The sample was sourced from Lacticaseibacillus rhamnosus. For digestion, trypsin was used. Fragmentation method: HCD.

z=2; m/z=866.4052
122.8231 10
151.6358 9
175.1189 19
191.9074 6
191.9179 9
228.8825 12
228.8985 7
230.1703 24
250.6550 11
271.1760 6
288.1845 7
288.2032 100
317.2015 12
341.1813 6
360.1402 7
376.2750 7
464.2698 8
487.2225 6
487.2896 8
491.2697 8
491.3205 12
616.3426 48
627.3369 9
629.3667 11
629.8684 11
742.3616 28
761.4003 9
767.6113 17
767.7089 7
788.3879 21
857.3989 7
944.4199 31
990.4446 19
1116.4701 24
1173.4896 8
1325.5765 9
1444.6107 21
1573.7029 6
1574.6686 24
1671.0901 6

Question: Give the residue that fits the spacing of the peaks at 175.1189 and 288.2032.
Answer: The gap amounts to 113.0843; the matching residue is leucine or isoleucine (L/I) at residue mass 113.0841.

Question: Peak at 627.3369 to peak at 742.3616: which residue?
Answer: Gap: 115.0247 | Match: aspartate (D) | Residue mass: 115.0269

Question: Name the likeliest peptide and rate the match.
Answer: (+229.16)-SFYDSDGDGVGDLR
Certainty: 99%

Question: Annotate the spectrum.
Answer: y(1) at 175.1189, tag ion at 230.1703, y(2)-NH3 at 271.1760, y(2) at 288.2032, b(1) at 317.2015, b(2) at 464.2698, y(6) at 616.3426, b(3) at 627.3369, b(4) at 742.3616, y(8) at 788.3879, precursor-H2O 2+ at 857.3989, b(6) at 944.4199, y(10) at 990.4446, b(8) at 1116.4701, b(9) at 1173.4896, b(12) at 1444.6107

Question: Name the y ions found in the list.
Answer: y1, y2, y6, y8 and y10.